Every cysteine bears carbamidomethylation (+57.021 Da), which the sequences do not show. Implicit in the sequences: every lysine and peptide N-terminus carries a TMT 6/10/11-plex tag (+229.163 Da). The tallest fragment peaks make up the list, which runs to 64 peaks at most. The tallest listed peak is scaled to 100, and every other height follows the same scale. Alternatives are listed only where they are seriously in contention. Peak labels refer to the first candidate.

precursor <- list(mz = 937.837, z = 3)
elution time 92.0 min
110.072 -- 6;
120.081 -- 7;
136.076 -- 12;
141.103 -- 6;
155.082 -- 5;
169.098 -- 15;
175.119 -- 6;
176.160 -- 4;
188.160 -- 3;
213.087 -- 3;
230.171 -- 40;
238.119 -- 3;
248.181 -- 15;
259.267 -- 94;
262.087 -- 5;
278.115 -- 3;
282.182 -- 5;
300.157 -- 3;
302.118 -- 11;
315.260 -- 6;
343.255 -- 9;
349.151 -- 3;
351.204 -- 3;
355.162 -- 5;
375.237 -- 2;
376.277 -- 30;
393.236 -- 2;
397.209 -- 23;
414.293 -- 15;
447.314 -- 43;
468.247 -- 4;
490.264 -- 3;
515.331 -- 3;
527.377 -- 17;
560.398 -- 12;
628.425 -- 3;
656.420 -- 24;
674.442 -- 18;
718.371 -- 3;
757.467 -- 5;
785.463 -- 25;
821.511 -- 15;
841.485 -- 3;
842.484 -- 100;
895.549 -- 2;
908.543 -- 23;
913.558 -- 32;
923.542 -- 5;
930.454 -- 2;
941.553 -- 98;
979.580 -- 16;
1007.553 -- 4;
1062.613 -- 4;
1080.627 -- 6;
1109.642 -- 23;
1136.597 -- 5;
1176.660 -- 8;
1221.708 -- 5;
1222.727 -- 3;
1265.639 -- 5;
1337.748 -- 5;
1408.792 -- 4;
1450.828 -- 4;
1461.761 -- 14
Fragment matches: 376.277 y1 +K, 447.314 y2 +A, 560.398 y3 +I, 674.442 y4 +N, 821.511 y5 +F, 908.543 y6 +S, 979.580 y7 +A, 343.255 b1 +I, 414.293 b2 +A, 527.377 b3 +L, 656.420 b4 +E, 785.463 b5 +E, 842.484 b6 +G, 941.553 b7 +V, 1109.642 b9 +PA, 1222.727 b10 +I, 1337.748 b11 +D, 1408.792 b12 +A, 1062.613 y8-CH4SO, 1176.660 y9-CH4SO, 923.542 b7-H2O, 315.260 a1, 628.425 a4, 757.467 a5, 913.558 a7, 141.103 int(PA-CO), 169.098 int(PA), 262.087 int(NM[Oxidation]), 278.115 int(YN), 282.182 int(PAI), 300.157 int(AID), 349.151 int(AYN), 397.209 int(PAID), 468.247 int(PAIDA), 120.081 F immonium, 136.076 Y immonium, 230.171 whole tag
Putative peptide: IALEEGVPAIDAYNM[Oxidation]ASFNIAK
Confidence in the match: 0.99
Modifications: oxidation on M15; Monoisotopic mass: 2810.4930 Da; Bonds covered: 18 of 21; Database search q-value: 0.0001; Organism: Bacillus subtilis; Observed mass: 2810.489 Da

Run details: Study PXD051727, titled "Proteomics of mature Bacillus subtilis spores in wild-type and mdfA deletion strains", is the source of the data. Origin (species): Bacillus subtilis PY79. Experimental condition: strain: PY79; material: mature spores; extract: high pH reversed-phase peptide fraction; fraction: 5. The digest was prepared with trypsin. The instrument was Orbitrap Fusion.